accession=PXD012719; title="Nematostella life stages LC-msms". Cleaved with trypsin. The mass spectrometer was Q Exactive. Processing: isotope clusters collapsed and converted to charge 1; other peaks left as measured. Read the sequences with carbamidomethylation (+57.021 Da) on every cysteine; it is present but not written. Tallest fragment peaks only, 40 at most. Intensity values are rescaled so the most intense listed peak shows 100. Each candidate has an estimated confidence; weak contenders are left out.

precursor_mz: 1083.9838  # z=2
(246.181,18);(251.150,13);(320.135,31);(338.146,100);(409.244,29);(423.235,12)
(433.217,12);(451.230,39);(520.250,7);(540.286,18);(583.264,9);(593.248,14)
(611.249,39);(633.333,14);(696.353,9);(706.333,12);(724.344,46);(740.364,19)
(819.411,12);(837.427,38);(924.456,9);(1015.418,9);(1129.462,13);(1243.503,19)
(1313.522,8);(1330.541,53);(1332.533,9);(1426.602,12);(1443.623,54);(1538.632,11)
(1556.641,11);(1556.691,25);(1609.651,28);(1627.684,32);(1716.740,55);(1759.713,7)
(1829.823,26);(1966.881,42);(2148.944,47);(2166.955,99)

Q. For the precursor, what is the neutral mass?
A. A neutral mass of 2165.953 Da follows from (m/z − 1.00728) × 2.

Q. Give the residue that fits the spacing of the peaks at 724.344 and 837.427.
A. The separation is 113.083, consistent with leucine or isoleucine (L/I) at residue mass 113.084.

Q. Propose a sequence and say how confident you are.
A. EAHLCILSNNCDEAMYVK
Match confidence: 99%
Competing matches: none found

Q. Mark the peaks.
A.
y2: 246.18
int HL: 251.15
b3-H2O: 320.14
b3: 338.15
y3: 409.24
a4: 423.24
b4-H2O: 433.22
b4: 451.23
y4: 540.29
b5-H2O: 593.25
a6: 696.35
b6-H2O: 706.33
b6: 724.34
y6: 740.36
b7-H2O: 819.41
b7: 837.43
b8: 924.46
y8: 1015.42
y9: 1129.46
y10: 1243.50
y11-NH3: 1313.52
y11: 1330.54
y12-NH3: 1426.60
y12: 1443.62
b13-H2O: 1538.63
b13: 1556.64
b14: 1627.68
y14: 1716.74
y15: 1829.82
y16: 1966.88
prec: 2166.96

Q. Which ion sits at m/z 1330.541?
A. The peak at m/z 1330.541 is y11: the last 11 residues (SNNCDEAMYVK), charge 1+.